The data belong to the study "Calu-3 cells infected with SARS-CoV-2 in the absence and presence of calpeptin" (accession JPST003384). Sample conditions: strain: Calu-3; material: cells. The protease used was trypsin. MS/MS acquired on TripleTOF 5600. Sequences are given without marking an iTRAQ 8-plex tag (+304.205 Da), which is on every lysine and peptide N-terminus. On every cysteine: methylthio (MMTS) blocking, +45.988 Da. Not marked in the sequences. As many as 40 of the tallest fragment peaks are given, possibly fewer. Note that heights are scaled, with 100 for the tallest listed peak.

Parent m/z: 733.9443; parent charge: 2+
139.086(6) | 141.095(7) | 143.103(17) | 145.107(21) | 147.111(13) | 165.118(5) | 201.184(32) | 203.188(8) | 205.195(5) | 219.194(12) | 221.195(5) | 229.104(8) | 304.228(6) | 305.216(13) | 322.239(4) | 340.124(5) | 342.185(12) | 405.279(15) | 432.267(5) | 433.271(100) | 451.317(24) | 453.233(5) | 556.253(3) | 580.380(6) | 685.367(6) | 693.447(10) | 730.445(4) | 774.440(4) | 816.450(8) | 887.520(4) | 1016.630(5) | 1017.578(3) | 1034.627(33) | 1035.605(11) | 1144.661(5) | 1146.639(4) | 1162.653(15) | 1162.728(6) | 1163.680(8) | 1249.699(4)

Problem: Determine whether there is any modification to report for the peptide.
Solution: No modifications to list.

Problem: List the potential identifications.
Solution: QPMILEK, fairly high

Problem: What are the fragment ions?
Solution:
451.317,y1
693.447,y3
1034.627,y6
433.271,b1
774.440,b4
887.520,b5
1016.630,y6-H2O
1017.578,y6-NH3
405.279,a1
342.185,internal-PMI